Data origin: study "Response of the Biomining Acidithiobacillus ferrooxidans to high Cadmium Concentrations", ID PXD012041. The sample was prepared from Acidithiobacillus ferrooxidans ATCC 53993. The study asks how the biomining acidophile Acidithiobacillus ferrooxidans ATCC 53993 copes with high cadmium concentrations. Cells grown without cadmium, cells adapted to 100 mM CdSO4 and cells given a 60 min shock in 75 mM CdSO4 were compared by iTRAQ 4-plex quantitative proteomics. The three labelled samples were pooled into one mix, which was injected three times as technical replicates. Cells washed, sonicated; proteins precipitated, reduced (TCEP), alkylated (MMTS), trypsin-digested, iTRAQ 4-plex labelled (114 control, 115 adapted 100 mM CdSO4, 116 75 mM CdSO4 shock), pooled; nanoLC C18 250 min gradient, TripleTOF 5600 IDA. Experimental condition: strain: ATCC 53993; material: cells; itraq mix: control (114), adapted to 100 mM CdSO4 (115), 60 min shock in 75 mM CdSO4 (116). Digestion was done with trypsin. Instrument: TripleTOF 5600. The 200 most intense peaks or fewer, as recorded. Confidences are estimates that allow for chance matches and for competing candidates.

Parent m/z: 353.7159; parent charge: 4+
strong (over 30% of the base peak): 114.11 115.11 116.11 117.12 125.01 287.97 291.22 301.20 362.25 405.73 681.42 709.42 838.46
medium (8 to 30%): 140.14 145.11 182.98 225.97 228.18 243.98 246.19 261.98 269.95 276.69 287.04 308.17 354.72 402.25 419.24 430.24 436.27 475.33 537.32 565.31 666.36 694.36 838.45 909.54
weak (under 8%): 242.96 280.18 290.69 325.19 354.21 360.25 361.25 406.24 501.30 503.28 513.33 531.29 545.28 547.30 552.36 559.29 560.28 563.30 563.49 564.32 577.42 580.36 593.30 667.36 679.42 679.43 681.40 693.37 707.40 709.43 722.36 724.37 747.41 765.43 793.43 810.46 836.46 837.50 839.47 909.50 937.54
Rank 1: [iTRAQ4plex]-YK[iTRAQ4plex]EEVIAK[iTRAQ4plex]
Confidence: very high
PTMs: an iTRAQ 4-plex tag on the N-terminus, an iTRAQ 4-plex tag on K2 and an iTRAQ 4-plex tag on K8
Monoisotopic mass: 1410.8448 Da
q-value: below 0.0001
Protein: Small ribosomal subunit protein uS7 (rpsG, B5ELX5)
Protein's organism: Acidithiobacillus ferrooxidans
Measured neutral mass: 1410.834 Da
Fragment assignments: 362.25 is y(2); 117.12 is tag reporter; 291.22 is y(1); 838.46 is b(4); 681.42 is a(3); 114.11 is tag reporter; 115.11 is tag reporter; 116.11 is tag reporter; 709.42 is b(3); 145.11 is intact tag; 308.17 is b(1); 909.54 is a(5); 475.33 is y(3); 290.69 is b(2) 2+; 810.46 is a(4); 280.18 is a(1); 937.54 is b(5); 531.29 is K[iTRAQ4plex]EE internal; 580.36 is b(2)